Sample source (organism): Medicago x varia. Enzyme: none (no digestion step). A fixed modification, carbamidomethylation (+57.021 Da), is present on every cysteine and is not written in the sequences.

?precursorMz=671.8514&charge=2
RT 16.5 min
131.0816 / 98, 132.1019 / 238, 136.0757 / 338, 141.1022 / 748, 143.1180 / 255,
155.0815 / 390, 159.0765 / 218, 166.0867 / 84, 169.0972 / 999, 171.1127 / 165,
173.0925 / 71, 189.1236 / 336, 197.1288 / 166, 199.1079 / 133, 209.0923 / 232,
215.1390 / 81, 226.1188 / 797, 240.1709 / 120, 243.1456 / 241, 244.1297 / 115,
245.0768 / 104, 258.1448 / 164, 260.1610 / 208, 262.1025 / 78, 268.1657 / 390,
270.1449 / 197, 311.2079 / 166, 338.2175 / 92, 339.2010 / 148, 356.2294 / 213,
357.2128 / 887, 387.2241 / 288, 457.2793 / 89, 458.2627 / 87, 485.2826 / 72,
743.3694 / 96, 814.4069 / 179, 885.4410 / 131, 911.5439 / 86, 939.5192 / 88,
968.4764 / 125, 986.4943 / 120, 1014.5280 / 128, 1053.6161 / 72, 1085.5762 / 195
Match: NKLTNDGAATPAGL
Assignment confidence: 0.99
Other contenders: none in contention
Modified residues: none; Formula: C56H95N17O21; Bond coverage: 10 of 13; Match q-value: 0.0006; Observed mass: 1341.688 Da
Peak assignments: {"132.1019": "y1", "171.1127": "y2-H2O", "189.1236": "y2", "226.1188": "b2-NH3", "243.1456": "b2", "244.1297": "int AAT", "260.1610": "y3", "270.1449": "int ATP", "338.2175": "b3-H2O", "339.2010": "b3-NH3", "356.2294": "b3", "357.2128": "y4", "457.2793": "b4", "458.2627": "y5", "743.3694": "b7", "814.4069": "b8", "885.4410": "b9", "968.4764": "b10-H2O", "986.4943": "b10"}